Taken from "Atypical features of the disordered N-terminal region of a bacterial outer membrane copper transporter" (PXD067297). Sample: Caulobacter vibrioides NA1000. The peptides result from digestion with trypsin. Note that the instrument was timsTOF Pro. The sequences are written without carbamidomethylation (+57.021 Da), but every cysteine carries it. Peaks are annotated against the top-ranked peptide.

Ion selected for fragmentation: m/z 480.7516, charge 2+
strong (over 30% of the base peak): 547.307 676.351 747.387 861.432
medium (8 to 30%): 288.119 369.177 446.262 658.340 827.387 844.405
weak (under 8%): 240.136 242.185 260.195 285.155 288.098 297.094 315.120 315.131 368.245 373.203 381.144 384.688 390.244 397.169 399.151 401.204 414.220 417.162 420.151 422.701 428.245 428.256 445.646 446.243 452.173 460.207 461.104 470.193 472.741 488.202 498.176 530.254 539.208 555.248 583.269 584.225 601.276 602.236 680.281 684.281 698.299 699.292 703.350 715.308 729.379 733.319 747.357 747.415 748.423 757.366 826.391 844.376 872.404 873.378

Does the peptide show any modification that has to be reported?
No reportable modification.

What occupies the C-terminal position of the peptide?
Residue: lysine (K).

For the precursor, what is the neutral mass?
Neutral mass = 2 × (m/z − 1.00728) = 959.489 Da.

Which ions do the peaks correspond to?
747.39 -> y7 | 861.43 -> y8 | 547.31 -> y5 | 676.35 -> y6 | 844.41 -> y8-NH3 | 446.26 -> y4 | 658.34 -> y6-H2O | 288.12 -> int. ETG | 260.20 -> y2 | 315.13 -> int. NAE | 401.20 -> int. TGEL | 397.17 -> b4-NH3 | 684.28 -> b7-NH3 | 285.16 -> b3 | 729.38 -> y7-H2O | 242.19 -> y2-H2O | 417.16 -> int. ETGE | 428.25 -> y4-H2O | 422.70 -> y8-NH3++

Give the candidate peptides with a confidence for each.
VNAETGELK - confident, 99%